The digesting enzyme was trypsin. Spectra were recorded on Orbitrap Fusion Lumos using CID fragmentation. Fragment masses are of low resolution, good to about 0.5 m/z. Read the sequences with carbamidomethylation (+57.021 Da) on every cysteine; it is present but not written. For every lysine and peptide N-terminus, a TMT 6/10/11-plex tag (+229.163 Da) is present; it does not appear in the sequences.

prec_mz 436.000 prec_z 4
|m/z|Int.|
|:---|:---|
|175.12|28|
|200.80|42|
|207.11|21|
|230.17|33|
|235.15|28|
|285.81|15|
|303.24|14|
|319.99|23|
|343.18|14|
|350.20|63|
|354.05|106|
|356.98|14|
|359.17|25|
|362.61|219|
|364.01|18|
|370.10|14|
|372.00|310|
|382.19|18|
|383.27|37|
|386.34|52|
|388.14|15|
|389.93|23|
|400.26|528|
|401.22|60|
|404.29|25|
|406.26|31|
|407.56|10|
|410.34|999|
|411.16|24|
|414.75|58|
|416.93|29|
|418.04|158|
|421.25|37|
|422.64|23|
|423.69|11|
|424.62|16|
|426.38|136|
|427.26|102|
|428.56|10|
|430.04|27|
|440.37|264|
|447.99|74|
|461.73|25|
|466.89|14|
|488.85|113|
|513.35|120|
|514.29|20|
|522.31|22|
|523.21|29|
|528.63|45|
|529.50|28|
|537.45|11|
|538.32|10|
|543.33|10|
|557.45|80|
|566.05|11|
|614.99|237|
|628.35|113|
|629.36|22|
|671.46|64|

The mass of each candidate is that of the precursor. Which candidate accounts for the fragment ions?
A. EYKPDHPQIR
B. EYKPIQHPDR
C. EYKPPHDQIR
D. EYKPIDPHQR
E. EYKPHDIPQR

The answer is E. b and y ions that find a matching peak: 12 for A, 9 for B, 11 for C, 11 for D and 20 for E.

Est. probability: 0.99
Peak labels: y(1) at 175.12 | b(1) at 359.17 | b(5)(3+) at 372.00 | y(3) at 400.26 | y(3) isotope at 401.22 | b(6)(3+) at 410.34 | b(3)(2+) at 440.37 | b(4)(2+) at 488.85 | y(4) at 513.35 | y(4) isotope at 514.29 | b(2) at 522.31 | b(5)(2+) at 557.45 | b(6)(2+) at 614.99 | y(5) at 628.35 | y(5) isotope at 629.36 | b(7)(2+) at 671.46